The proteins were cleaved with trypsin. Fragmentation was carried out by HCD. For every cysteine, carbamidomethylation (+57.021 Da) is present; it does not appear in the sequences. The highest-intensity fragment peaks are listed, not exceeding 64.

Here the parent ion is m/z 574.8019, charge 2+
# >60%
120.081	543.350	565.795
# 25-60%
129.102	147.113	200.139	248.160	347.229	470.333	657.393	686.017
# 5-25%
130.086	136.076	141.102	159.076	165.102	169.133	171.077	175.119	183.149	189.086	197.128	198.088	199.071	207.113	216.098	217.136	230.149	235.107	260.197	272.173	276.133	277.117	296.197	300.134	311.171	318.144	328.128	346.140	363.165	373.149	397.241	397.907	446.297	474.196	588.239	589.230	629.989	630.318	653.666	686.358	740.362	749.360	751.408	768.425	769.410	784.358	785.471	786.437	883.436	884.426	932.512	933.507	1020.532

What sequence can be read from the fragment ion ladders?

Taking the precursor at m/z 574.8019 with its charge of 2+, we get a neutral mass of 1147.589 Da.

y ladder as read from the C-terminus, with water plus a proton (19.018) as the base:
y1 147.113: +128.095 = K
y2 248.160: +101.047 = T
y3 347.229: +99.069 = V
y4 446.297: +99.068 = V
y5 543.350: +97.053 = P
y6 657.393: +114.043 = N
y7 786.437: +129.044 = possibly E
y8 933.507: +147.070 = F
y9 1020.532: +87.025 = S
From the last y ion to the whole peptide (MH+): 128.06 = Q

In the b series, reading runs from the N-terminus and begins at a proton (1.007):
b2 216.098: +215.091 = a gap that could be N + T, or Q + S
b3 363.165: +147.067 = F

That gives QSF[129.044 Da]NPVVTK; these steps do not settle the rest.

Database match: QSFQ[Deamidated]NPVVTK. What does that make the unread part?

The gap of 129.044 is Q[Deamidated], calculated 129.043.
Total: 1147.587 Da calculated, 1147.589 Da from the precursor.

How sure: 0.95
Alternatives: QSFQN[Deamidated]PVVTK [0.05]
Interpreted peaks, assuming the first:
mz,ion
147.113,y1
248.160,y2
347.229,y3
446.297,y4
543.350,y5
657.393,y6
786.437,y7
933.507,y8
1020.532,y9
216.098,b2
363.165,b3
129.102,y1-H2O
130.086,y1-NH3
230.149,y2-H2O
768.425,y7-H2O
769.410,y7-NH3
198.088,b2-H2O
199.071,b2-NH3
346.140,b3-NH3
474.196,b4-H2O
588.239,b5-H2O
589.230,b5-NH3
784.358,b7-H2O
883.436,b8-H2O
565.795,precursor-H2O++
169.133,int PV-CO
197.128,int PV
207.113,int SF-CO
235.107,int SF
277.117,int FQ[Deamidated]
296.197,int PVV
311.171,int NPV
397.241,int PVVT
120.081,F immonium